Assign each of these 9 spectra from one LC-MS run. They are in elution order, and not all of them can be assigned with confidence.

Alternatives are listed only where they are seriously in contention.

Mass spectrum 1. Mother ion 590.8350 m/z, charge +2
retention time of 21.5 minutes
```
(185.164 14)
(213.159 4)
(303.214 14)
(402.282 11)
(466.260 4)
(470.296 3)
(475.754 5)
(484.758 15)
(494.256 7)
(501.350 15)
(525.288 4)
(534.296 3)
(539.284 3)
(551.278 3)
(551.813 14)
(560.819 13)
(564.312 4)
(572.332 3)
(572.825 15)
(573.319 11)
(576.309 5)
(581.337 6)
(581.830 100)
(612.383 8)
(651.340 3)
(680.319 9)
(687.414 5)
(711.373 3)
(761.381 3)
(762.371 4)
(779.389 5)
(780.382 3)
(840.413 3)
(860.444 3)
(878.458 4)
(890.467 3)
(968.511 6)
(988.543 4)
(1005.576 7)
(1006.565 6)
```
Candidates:
1. LVKEGEVVKR plus an aluminium ion in place of three protons (+23.958 Da), site not determined 90%
Ion assignments:
```
(185.164 14) = a2
(213.159 4) = b2
(303.214 14) = y2
(402.282 11) = y3
(466.260 4) = a4
(470.296 3) = unassigned
(475.754 5) = y8-H2O²⁺
(484.758 15) = y8²⁺
(494.256 7) = b4
(501.350 15) = y4
(525.288 4) = y9-H2O²⁺
(534.296 3) = y9²⁺
(539.284 3) = unassigned
(551.278 3) = b5
(551.813 14) = unassigned
(560.819 13) = unassigned
(564.312 4) = unassigned
(572.332 3) = unassigned
(572.825 15) = unassigned
(573.319 11) = unassigned
(576.309 5) = unassigned
(581.337 6) = unassigned
(581.830 100) = p-H2O²⁺
(612.383 8) = y5-H2O
(651.340 3) = unassigned
(680.319 9) = b6
(687.414 5) = y6
(711.373 3) = unassigned
(761.381 3) = b7-H2O
(762.371 4) = unassigned
(779.389 5) = b7
(780.382 3) = unassigned
(840.413 3) = y7
(860.444 3) = b8-H2O
(878.458 4) = b8
(890.467 3) = unassigned
(968.511 6) = y8
(988.543 4) = b9-H2O
(1005.576 7) = unassigned
(1006.565 6) = unassigned
```

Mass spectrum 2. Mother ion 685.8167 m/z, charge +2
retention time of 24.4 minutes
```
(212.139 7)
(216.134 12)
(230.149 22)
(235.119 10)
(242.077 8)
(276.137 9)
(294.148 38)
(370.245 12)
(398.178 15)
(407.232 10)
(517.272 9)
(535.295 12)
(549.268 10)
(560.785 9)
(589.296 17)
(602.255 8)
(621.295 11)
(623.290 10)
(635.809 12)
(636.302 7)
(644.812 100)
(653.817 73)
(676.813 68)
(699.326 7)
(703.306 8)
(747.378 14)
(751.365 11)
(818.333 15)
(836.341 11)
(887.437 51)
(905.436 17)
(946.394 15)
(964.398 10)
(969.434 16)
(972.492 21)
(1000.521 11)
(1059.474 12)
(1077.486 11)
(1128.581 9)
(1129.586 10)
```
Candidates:
1. EGSKW(+31.99)TDQIM(+15.99)K 90%
Modified residues: dioxidation on W5 and oxidation on M10; Precursor mass error: +0.3 ppm; Backbone bonds with an ion: 7 of 10
Ion assignments:
```
(212.139 7) = unassigned
(216.134 12) = unassigned
(230.149 22) = y2-CH4SO
(235.119 10) = unassigned
(242.077 8) = unassigned
(276.137 9) = y2-H2O
(294.148 38) = y2
(370.245 12) = unassigned
(398.178 15) = unassigned
(407.232 10) = y3
(517.272 9) = y8-CH4SO²⁺
(535.295 12) = y4
(549.268 10) = y8²⁺
(560.785 9) = unassigned
(589.296 17) = y10-CH4SO²⁺
(602.255 8) = b5-H2O
(621.295 11) = y10²⁺
(623.290 10) = unassigned
(635.809 12) = unassigned
(636.302 7) = unassigned
(644.812 100) = unassigned
(653.817 73) = p-CH4SO²⁺
(676.813 68) = p-H2O²⁺
(699.326 7) = unassigned
(703.306 8) = b6-H2O
(747.378 14) = unassigned
(751.365 11) = y6
(818.333 15) = b7-H2O
(836.341 11) = b7
(887.437 51) = unassigned
(905.436 17) = y7-CH4SO
(946.394 15) = b8-H2O
(964.398 10) = b8
(969.434 16) = y7
(972.492 21) = unassigned
(1000.521 11) = unassigned
(1059.474 12) = b9-H2O
(1077.486 11) = b9
(1128.581 9) = unassigned
(1129.586 10) = unassigned
```

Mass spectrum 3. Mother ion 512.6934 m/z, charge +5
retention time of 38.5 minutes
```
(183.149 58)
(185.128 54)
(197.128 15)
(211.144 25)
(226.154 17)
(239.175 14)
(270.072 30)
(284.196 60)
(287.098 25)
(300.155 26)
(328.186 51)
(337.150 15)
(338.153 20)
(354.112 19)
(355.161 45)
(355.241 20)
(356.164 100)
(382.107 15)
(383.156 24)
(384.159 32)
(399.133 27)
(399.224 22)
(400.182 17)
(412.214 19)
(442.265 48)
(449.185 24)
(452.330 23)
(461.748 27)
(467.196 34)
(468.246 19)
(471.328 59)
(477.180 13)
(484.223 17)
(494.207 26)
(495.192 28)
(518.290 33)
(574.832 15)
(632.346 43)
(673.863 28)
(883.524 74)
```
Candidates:
1. KPAFNQHVLLDTTPLPDSIPKVK with an M+1 precursor 90%
Modified residues: none; Backbone bonds with an ion: 8 of 22
Ion assignments:
```
(183.149 58) = unassigned
(185.128 54) = unassigned
(197.128 15) = unassigned
(211.144 25) = unassigned
(226.154 17) = b2
(239.175 14) = unassigned
(270.072 30) = unassigned
(284.196 60) = y5-NH3²⁺
(287.098 25) = unassigned
(300.155 26) = int(TTP)
(328.186 51) = unassigned
(337.150 15) = unassigned
(338.153 20) = unassigned
(354.112 19) = unassigned
(355.161 45) = unassigned
(355.241 20) = unassigned
(356.164 100) = unassigned
(382.107 15) = unassigned
(383.156 24) = unassigned
(384.159 32) = unassigned
(399.133 27) = unassigned
(399.224 22) = unassigned
(400.182 17) = unassigned
(412.214 19) = b7²⁺
(442.265 48) = y8²⁺
(449.185 24) = unassigned
(452.330 23) = unassigned
(461.748 27) = b8²⁺
(467.196 34) = unassigned
(468.246 19) = unassigned
(471.328 59) = y4
(477.180 13) = unassigned
(484.223 17) = unassigned
(494.207 26) = unassigned
(495.192 28) = unassigned
(518.290 33) = b9²⁺
(574.832 15) = b10²⁺
(632.346 43) = b11²⁺
(673.863 28) = b12-H2O²⁺
(883.524 74) = y8
```

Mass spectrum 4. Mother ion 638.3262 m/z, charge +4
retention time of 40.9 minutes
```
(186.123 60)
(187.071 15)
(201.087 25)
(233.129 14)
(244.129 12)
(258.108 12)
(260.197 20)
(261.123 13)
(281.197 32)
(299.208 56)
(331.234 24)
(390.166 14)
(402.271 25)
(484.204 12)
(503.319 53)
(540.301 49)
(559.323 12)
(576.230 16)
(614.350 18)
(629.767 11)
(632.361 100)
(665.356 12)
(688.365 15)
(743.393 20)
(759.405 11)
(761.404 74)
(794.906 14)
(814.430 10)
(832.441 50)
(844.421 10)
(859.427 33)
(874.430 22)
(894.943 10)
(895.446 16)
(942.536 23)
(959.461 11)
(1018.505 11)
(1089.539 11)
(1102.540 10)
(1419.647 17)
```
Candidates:
1. GKIPYEADLDKVMAGEAEETAAIK with an M+1 precursor 99%
Modified residues: none; Backbone bonds with an ion: 18 of 23
Ion assignments:
```
(186.123 60) = b2
(187.071 15) = int(AD)
(201.087 25) = int(EA)
(233.129 14) = int(PY-CO)
(244.129 12) = int(DK)
(258.108 12) = int(AGE)
(260.197 20) = y2
(261.123 13) = int(PY)
(281.197 32) = b3-H2O
(299.208 56) = b3
(331.234 24) = y3
(390.166 14) = int(PYE)
(402.271 25) = y4
(484.204 12) = unassigned
(503.319 53) = y5
(540.301 49) = unassigned
(559.323 12) = b5
(576.230 16) = int(PYEAD)
(614.350 18) = y6-H2O
(629.767 11) = unassigned
(632.361 100) = y6
(665.356 12) = b12²⁺
(688.365 15) = b6
(743.393 20) = y7-H2O
(759.405 11) = b7
(761.404 74) = y7
(794.906 14) = b15²⁺
(814.430 10) = y8-H2O
(832.441 50) = y8
(844.421 10) = unassigned
(859.427 33) = b16²⁺
(874.430 22) = b8
(894.943 10) = b17²⁺
(895.446 16) = b17²⁺ isotope
(942.536 23) = unassigned
(959.461 11) = b18²⁺
(1018.505 11) = y10
(1089.539 11) = y11
(1102.540 10) = b10
(1419.647 17) = unassigned
```

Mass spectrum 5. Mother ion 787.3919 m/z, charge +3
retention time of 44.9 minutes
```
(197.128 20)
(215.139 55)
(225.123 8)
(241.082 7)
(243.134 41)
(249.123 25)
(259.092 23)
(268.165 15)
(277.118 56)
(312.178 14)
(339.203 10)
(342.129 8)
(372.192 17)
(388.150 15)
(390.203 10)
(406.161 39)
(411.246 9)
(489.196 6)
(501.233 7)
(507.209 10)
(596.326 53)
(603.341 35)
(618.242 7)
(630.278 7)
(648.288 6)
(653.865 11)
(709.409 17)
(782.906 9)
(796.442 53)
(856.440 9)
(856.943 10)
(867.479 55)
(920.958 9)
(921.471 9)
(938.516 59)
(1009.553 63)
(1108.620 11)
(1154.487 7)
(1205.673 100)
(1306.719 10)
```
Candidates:
1. ELFEEFEETPVAAASIGQVHR with an M+1 precursor 99%
Modified residues: none; Backbone bonds with an ion: 16 of 20
Ion assignments:
```
(197.128 20) = int(PV)
(215.139 55) = a2
(225.123 8) = b2-H2O
(241.082 7) = int(EE-H2O)
(243.134 41) = b2
(249.123 25) = int(FE-CO)
(259.092 23) = int(EE)
(268.165 15) = int(PVA)
(277.118 56) = int(FE)
(312.178 14) = y2
(339.203 10) = int(PVAA)
(342.129 8) = unassigned
(372.192 17) = b3-H2O
(388.150 15) = int(FEE-H2O)
(390.203 10) = b3
(406.161 39) = int(FEE)
(411.246 9) = y3
(489.196 6) = unassigned
(501.233 7) = b4-H2O
(507.209 10) = int(FEET)
(596.326 53) = y5
(603.341 35) = y12²⁺
(618.242 7) = unassigned
(630.278 7) = b5-H2O
(648.288 6) = b5
(653.865 11) = y13²⁺
(709.409 17) = y6
(782.906 9) = y15²⁺
(796.442 53) = y7
(856.440 9) = y16²⁺
(856.943 10) = y16²⁺ isotope
(867.479 55) = y8
(920.958 9) = y17²⁺
(921.471 9) = unassigned
(938.516 59) = y9
(1009.553 63) = y10
(1108.620 11) = y11
(1154.487 7) = b9
(1205.673 100) = y12
(1306.719 10) = y13
```

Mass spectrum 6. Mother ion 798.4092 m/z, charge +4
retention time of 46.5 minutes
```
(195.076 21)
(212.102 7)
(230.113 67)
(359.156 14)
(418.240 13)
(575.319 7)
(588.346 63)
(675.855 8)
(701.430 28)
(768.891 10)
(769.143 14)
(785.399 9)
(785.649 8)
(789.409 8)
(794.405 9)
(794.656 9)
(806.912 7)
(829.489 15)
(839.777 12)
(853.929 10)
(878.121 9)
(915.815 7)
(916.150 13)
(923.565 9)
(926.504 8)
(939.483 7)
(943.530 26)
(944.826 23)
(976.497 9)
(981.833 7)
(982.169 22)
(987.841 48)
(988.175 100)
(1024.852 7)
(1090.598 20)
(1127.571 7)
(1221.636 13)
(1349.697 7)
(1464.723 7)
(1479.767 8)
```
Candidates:
1. NTEWALGVVVFTGHDTKIM(+15.99)MNAGITPSKR with an M+1 precursor 35%
2. NTEWALGVVVFTGHDTKIMM(+15.99)NAGITPSKR with an M+1 precursor 20%
3. other 45%
Ion assignments (best match):
```
(195.076 21) = unassigned
(212.102 7) = unassigned
(230.113 67) = unassigned
(359.156 14) = unassigned
(418.240 13) = unassigned
(575.319 7) = unassigned
(588.346 63) = y5
(675.855 8) = unassigned
(701.430 28) = y6
(768.891 10) = unassigned
(769.143 14) = unassigned
(785.399 9) = unassigned
(785.649 8) = unassigned
(789.409 8) = unassigned
(794.405 9) = unassigned
(794.656 9) = unassigned
(806.912 7) = unassigned
(829.489 15) = y8
(839.777 12) = unassigned
(853.929 10) = unassigned
(878.121 9) = unassigned
(915.815 7) = unassigned
(916.150 13) = unassigned
(923.565 9) = unassigned
(926.504 8) = y9-NH3
(939.483 7) = unassigned
(943.530 26) = y9
(944.826 23) = unassigned
(976.497 9) = b18-NH3²⁺
(981.833 7) = unassigned
(982.169 22) = unassigned
(987.841 48) = unassigned
(988.175 100) = unassigned
(1024.852 7) = unassigned
(1090.598 20) = unassigned
(1127.571 7) = unassigned
(1221.636 13) = unassigned
(1349.697 7) = unassigned
(1464.723 7) = unassigned
(1479.767 8) = unassigned
```

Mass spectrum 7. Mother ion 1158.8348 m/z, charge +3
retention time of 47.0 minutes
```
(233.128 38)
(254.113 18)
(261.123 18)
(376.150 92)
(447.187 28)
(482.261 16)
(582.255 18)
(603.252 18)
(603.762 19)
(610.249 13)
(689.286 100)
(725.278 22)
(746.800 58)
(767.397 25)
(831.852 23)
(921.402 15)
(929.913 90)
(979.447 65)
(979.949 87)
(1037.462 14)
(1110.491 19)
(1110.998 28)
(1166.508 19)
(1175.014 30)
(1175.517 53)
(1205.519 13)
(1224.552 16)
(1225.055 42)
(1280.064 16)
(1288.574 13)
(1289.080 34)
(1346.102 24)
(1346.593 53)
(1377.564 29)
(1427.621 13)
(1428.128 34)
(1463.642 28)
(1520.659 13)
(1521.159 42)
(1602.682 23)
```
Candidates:
1. SSPYDAYDQVEFDVPVGIN(+0.98)GDC(+57.02)YDRYLC(+57.02)R 99%
Modified residues: deamidation on N19, carbamidomethylation on C22 and carbamidomethylation on C28; Precursor mass error: +0.3 ppm; Backbone bonds with an ion: 14 of 28
Ion assignments:
```
(233.128 38) = int(PY-CO)
(254.113 18) = b3-H2O
(261.123 18) = int(PY)
(376.150 92) = int(PYD)
(447.187 28) = int(PYDA)
(482.261 16) = int(PVGIN(+0.98))
(582.255 18) = unassigned
(603.252 18) = unassigned
(603.762 19) = unassigned
(610.249 13) = int(PYDAY)
(689.286 100) = y10²⁺
(725.278 22) = int(PYDAYD)
(746.800 58) = y11²⁺
(767.397 25) = y5
(831.852 23) = y13²⁺
(921.402 15) = y15-NH3²⁺
(929.913 90) = y15²⁺
(979.447 65) = y16²⁺
(979.949 87) = y16²⁺ isotope
(1037.462 14) = unassigned
(1110.491 19) = y18²⁺
(1110.998 28) = y18²⁺ isotope
(1166.508 19) = y19-NH3²⁺
(1175.014 30) = y19²⁺
(1175.517 53) = y19²⁺ isotope
(1205.519 13) = y8
(1224.552 16) = y20²⁺
(1225.055 42) = y20²⁺ isotope
(1280.064 16) = y21-NH3²⁺
(1288.574 13) = y21²⁺
(1289.080 34) = y21²⁺ isotope
(1346.102 24) = y22²⁺
(1346.593 53) = y22²⁺ isotope
(1377.564 29) = y10
(1427.621 13) = y23²⁺
(1428.128 34) = y23²⁺ isotope
(1463.642 28) = unassigned
(1520.659 13) = y25²⁺
(1521.159 42) = y25²⁺ isotope
(1602.682 23) = unassigned
```

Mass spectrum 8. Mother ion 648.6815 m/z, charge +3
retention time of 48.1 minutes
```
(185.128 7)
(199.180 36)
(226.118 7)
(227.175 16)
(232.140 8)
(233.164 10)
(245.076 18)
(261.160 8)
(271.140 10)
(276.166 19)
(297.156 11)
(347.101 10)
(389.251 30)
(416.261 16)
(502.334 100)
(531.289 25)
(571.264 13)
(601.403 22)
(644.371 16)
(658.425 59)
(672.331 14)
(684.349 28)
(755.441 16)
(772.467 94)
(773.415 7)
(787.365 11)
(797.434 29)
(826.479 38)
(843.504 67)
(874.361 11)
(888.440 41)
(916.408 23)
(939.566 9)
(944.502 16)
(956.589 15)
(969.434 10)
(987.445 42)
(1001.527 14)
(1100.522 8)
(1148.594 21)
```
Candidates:
1. LLGEC(+57.02)VDEALANGVLITR with an M+1 precursor 99%
Modified residues: carbamidomethylation on C5; Backbone bonds with an ion: 11 of 17
Ion assignments:
```
(185.128 7) = int(AL)
(199.180 36) = a2
(226.118 7) = unassigned
(227.175 16) = b2
(232.140 8) = unassigned
(233.164 10) = unassigned
(245.076 18) = int(DE)
(261.160 8) = unassigned
(271.140 10) = int(NGV)
(276.166 19) = y2
(297.156 11) = unassigned
(347.101 10) = int(GEC(+57.02))
(389.251 30) = y3
(416.261 16) = unassigned
(502.334 100) = y4
(531.289 25) = unassigned
(571.264 13) = unassigned
(601.403 22) = y5
(644.371 16) = unassigned
(658.425 59) = y6
(672.331 14) = unassigned
(684.349 28) = unassigned
(755.441 16) = y7-NH3
(772.467 94) = y7
(773.415 7) = unassigned
(787.365 11) = b7
(797.434 29) = unassigned
(826.479 38) = y8-NH3
(843.504 67) = y8
(874.361 11) = unassigned
(888.440 41) = unassigned
(916.408 23) = b8
(939.566 9) = y9-NH3
(944.502 16) = unassigned
(956.589 15) = y9
(969.434 10) = b9-H2O
(987.445 42) = b9
(1001.527 14) = unassigned
(1100.522 8) = b10
(1148.594 21) = unassigned
```

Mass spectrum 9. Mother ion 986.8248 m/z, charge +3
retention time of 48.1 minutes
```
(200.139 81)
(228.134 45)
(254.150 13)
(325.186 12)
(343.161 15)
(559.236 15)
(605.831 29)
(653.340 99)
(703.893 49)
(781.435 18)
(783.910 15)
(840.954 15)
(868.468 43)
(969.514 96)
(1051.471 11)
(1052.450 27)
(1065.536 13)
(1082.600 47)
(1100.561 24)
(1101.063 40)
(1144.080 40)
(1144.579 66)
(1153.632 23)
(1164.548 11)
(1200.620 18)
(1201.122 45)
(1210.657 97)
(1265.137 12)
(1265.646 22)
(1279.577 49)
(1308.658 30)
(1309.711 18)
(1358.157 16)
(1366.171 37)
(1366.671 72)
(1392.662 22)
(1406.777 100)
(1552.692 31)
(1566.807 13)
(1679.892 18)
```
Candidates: unassigned

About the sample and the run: Derived from Thermochaetoides thermophila. Sample conditions: material: purified mitochondrial complex I. Enzymatic digestion was performed using trypsin. The mass spectrometer used was Orbitrap Fusion Lumos, with HCD as the fragmentation method.